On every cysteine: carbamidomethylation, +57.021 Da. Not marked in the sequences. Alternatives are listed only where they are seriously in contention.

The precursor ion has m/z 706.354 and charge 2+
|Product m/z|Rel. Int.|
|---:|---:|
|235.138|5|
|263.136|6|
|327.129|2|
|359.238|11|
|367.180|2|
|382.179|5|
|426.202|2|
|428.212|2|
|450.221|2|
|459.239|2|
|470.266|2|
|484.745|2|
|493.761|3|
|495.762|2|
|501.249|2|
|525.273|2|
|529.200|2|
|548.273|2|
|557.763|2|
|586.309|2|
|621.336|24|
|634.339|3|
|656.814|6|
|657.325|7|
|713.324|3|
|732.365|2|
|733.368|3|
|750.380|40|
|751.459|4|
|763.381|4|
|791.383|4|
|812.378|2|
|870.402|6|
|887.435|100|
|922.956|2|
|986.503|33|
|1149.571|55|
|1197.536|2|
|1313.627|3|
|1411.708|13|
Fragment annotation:
887.435 y7
1149.571 y9
750.380 y6
986.503 y8
621.336 y5
1411.708 precursor
359.238 y3
656.814 y10++
870.402 y7-NH3
263.136 b2
763.381 a6
791.383 b6
493.761 y8++
732.365 y6-H2O
484.745 y8-H2O++
426.202 b3
525.273 b4
367.180 y6-NH3++
Ranked matches:
* VYYVHEFDALR (99%)
Mods: none | Calculated mass: 1410.6932 Da | Intensity explained: 84% | Cleavages seen: 7 of 10 | Organism: Mus musculus | Precursor neutral mass: 1410.693 Da | Order not shown by the fragments: F7-D8, A9-R11

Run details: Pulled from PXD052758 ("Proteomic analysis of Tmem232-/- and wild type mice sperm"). Taxonomy: Mus musculus. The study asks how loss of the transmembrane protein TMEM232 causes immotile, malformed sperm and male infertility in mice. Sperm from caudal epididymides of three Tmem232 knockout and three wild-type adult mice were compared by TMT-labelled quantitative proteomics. Sample conditions: material: sperm from caudal epididymis; time: 8 weeks old; multiplexed genotypes: Tmem232 knockout and wild type. For digestion, trypsin was used. Instrument of acquisition: timsTOF Pro. Fragments with a clear isotope pattern were recalculated as singly charged ions.